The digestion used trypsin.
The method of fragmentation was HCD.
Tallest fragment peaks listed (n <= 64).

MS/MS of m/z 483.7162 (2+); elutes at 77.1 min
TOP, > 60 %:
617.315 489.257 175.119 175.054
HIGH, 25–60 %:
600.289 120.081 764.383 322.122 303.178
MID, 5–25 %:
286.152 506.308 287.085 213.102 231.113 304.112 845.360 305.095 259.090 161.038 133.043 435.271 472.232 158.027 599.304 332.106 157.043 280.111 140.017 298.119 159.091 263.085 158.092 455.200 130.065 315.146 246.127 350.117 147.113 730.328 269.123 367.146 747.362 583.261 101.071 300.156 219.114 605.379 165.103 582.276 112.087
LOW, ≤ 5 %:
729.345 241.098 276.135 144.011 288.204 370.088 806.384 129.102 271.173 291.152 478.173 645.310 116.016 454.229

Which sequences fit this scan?
(+42.01)-C(+57.02)FQWQR
Confidence in the match: almost certain

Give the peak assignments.
175.119 is y1; 303.178 is y2; 489.257 is y3; 617.315 is y4; 764.383 is y5; 350.117 is b2; 478.173 is b3; 158.092 is y1-NH3; 286.152 is y2-NH3; 472.232 is y3-NH3; 599.304 is y4-H2O; 600.289 is y4-NH3; 747.362 is y5-NH3; 332.106 is b2-H2O; 175.054 is a1; 322.122 is a2; 276.135 is int FQ; 315.146 is int QW; 101.071 is imm Q; 112.087 is imm R-NH3; 120.081 is imm F; 133.043 is imm C(cam); 159.091 is imm W

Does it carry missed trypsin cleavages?
No site was missed.

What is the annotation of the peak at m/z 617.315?
Identity of m/z 617.315: y4 - the last 4 residues (QWQR), charge 1+.

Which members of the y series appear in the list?
y1, y2, y3, y4 and y5.